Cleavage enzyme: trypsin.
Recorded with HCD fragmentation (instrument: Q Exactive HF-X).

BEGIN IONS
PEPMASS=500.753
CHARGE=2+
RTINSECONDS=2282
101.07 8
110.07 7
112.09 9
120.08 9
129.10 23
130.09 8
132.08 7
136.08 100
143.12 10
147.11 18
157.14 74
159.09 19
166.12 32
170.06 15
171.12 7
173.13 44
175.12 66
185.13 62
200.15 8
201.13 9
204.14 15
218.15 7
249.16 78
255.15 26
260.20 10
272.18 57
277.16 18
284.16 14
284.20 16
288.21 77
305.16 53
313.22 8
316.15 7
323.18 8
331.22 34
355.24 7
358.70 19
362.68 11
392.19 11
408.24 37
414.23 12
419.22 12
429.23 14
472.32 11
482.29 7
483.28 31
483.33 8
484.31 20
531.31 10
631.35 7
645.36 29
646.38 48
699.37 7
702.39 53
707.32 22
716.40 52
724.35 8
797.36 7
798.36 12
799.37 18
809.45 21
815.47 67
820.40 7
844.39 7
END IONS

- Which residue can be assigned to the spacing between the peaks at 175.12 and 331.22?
  A residue mass of 156.10, that of arginine (R), matches the observed gap of 156.10.

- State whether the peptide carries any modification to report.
  No, there is none to report.

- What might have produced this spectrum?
  YLDYDRR
Posterior probability: 0.95

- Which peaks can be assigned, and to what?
  112.09 is immonium R-NH3; 136.08 is immonium Y; 175.12 is y_1; 249.16 is a_2; 277.16 is b_2; 305.16 is y_4^2+; 313.22 is y_2-H2O; 331.22 is y_2; 362.68 is y_5^2+; 392.19 is b_3; 419.22 is y_6^2+; 429.23 is y_3-NH3; 707.32 is y_5-NH3; 724.35 is y_5; 820.40 is y_6-NH3

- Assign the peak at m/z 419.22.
  m/z 419.22 = y_6^2+; the last 6 residues (LDYDRR), charge 2+.

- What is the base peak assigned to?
  The peak at m/z 136.08 comes from immonium Y, that is, the immonium ion of tyrosine.

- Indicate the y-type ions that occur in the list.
  y1, y2, y4, y5 and y6.